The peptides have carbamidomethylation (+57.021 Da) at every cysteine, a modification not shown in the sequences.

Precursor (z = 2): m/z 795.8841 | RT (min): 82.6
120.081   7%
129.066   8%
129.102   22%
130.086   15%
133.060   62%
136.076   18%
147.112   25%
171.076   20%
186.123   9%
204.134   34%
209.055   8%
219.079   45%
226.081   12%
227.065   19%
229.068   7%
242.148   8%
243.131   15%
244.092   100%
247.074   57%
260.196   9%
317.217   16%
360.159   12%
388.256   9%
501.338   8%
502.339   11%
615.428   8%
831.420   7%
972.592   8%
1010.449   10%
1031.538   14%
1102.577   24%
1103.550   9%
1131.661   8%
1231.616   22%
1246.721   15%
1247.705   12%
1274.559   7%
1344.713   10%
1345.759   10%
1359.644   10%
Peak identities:
  147.11 y1+
  204.13 y2+
  317.22 y3+
  831.42 y7+
  1031.54 y9+
  1102.58 y10+
  1231.62 y11+
  1344.71 y12+
  247.07 b2+
  360.16 b3+
  1010.45 b9+
  1274.56 b11+
  129.10 y1-H2O+
  130.09 y1-NH3+
  186.12 y2-H2O+
  229.07 b2-H2O+
  219.08 a2+
  243.13 internal LE
  136.08 immonium Y
Possible sequences:
* DMLEASILDTYLGK with a sodium ion in place of a proton (+21.982 Da); the site is not settled: very likely
Observed mass: 1589.754 Da

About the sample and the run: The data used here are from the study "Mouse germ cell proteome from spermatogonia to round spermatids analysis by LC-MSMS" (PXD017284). Organism(s): Mus musculus. Protein digestion was performed with trypsin. Instrument: Q Exactive HF; fragmentation: HCD.